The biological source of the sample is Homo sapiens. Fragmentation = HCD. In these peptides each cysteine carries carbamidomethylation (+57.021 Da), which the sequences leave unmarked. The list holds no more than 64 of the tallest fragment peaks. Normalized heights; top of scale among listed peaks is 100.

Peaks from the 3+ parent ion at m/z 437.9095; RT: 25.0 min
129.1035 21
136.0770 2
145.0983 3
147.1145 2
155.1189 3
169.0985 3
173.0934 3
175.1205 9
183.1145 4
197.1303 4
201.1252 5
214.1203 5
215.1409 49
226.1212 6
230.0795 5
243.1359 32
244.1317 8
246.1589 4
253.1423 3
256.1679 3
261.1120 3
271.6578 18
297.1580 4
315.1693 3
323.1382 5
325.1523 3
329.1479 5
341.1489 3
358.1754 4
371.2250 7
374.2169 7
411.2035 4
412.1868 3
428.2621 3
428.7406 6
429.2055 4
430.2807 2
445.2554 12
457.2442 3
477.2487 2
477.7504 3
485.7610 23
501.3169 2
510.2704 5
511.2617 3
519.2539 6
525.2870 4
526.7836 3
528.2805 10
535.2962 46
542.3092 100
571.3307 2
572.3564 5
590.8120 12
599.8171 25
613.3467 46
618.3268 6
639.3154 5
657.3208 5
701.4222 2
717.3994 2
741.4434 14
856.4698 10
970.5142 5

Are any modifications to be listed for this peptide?
Modifications to report: none.

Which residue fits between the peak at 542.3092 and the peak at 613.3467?
Measured gap 71.0375 versus residue mass 71.0371: a match to alanine (A).

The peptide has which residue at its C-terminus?
Arginine (R).

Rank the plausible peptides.
1. LEVNDKAPAQAR 0.99

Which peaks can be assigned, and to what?
169.0985 = internal AP, 175.1205 = y1, 214.1203 = internal VN, 215.1409 = a2, 230.0795 = internal ND, 243.1359 = b2, 244.1317 = internal DK, 246.1589 = y2, 271.6578 = y5(2+), 297.1580 = internal PAQ, 315.1693 = internal DKA, 329.1479 = internal VND, 358.1754 = internal NDK, 371.2250 = y7(2+), 374.2169 = y3, 428.7406 = y8(2+), 445.2554 = y4, 457.2442 = internal VNDK, 477.2487 = y9-17(2+), 477.7504 = y9-17(2+) 13C, 485.7610 = y9(2+), 525.2870 = y5-17, 526.7836 = y10-17(2+), 535.2962 = y10(2+), 542.3092 = y5, 590.8120 = y11-18(2+), 599.8171 = y11(2+), 613.3467 = y6, 741.4434 = y7, 856.4698 = y8, 970.5142 = y9

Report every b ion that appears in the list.
b2.

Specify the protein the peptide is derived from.
5'-AMP-activated protein kinase subunit beta-1 (PRKAB1, Q9Y478), residues 67 to 78.

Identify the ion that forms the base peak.
m/z 542.3092: y5, the last 5 residues (PAQAR), charge 1+.